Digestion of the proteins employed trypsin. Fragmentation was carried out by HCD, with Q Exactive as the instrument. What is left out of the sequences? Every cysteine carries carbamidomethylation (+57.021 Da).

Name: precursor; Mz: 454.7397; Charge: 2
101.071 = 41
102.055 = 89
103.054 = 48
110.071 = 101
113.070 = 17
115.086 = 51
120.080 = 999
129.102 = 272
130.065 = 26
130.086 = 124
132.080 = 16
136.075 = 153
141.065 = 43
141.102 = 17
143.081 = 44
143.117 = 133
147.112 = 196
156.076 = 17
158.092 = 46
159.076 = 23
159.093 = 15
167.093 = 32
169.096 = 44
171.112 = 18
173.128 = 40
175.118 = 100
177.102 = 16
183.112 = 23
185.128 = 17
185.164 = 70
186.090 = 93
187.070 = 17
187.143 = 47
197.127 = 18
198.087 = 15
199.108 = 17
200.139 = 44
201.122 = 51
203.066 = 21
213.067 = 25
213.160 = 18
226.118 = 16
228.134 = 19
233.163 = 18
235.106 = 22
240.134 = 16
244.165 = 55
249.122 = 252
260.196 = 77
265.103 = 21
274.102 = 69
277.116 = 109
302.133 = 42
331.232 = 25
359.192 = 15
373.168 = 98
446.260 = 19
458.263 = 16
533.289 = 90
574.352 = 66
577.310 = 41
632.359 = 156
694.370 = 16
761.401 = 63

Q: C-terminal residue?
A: K, lysine.

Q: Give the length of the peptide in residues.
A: Residues: 8.

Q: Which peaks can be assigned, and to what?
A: 102.06 imm E, 120.08 imm F, 129.10 y1-18, 130.09 y1-17, 147.11 y1, 159.08 int. DA-28, 185.13 int. AI, 187.07 int. DA, 203.07 int. SD, 249.12 a2, 260.20 y2, 274.10 int. SDA, 277.12 b2, 302.13 int. VSD, 331.23 y3, 373.17 int. VSDA, 446.26 y4, 533.29 y5, 632.36 y6, 761.40 y7

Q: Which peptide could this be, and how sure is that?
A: FEVSDAIK
Probability: 99%

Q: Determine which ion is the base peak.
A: m/z 120.080 is due to imm F, that is, the immonium ion of phenylalanine.

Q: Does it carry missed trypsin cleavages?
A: None.

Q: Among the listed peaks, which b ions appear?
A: b2.

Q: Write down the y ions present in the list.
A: y1, y2, y3, y4, y5, y6 and y7.